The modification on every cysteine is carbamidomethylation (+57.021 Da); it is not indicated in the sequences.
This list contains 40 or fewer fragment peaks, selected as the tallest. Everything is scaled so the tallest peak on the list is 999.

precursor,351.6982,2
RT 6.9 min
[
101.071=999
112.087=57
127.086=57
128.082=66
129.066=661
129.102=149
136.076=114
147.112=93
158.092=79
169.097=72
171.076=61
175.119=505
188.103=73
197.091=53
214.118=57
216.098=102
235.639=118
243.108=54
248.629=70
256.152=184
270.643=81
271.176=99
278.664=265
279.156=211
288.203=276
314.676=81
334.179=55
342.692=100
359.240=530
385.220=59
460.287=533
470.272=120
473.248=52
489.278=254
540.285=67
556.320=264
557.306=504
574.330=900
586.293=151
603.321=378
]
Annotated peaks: y_1 at 175.119 | y_2 at 288.203 | y_3 at 359.240 | y_4 at 460.287 | y_5 at 574.330 | b_2 at 129.066 | b_3 at 243.108 | y_1-NH3 at 158.092 | y_2-NH3 at 271.176 | y_5-H2O at 556.320 | y_5-NH3 at 557.306 | y_5-H2O 2+ at 278.664 | y_5-NH3 2+ at 279.156 | y_6-NH3 2+ at 314.676 | a_2 at 101.071 | p-H2O 2+ at 342.692 | int. NT-CO at 188.103 | int. NT at 216.098 | Imm-R-NH3 at 112.087
Candidates, best first:
1. GANTALR (prob. 0.99)
PTMs: none; Explained intensity: 73%; From protein: glutamate--tRNA ligase (AXG93_3217s1490, A0A176VXX8); Position in protein: 51-57; Protein's organism: Marchantia polymorpha

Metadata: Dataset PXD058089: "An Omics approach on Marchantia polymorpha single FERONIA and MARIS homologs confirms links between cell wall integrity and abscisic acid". Sampled organism(s): Marchantia polymorpha. The sample: run type: fraction series; material: thallus with rhizoids; pooled conditions: Tak-1, Tak-2, Mpfer-1, Mpmri-1; extract: strong cation exchange fractionation; fraction: SCX fraction 7. The peptides result from digestion with trypsin. Measured on Q Exactive Plus (HCD).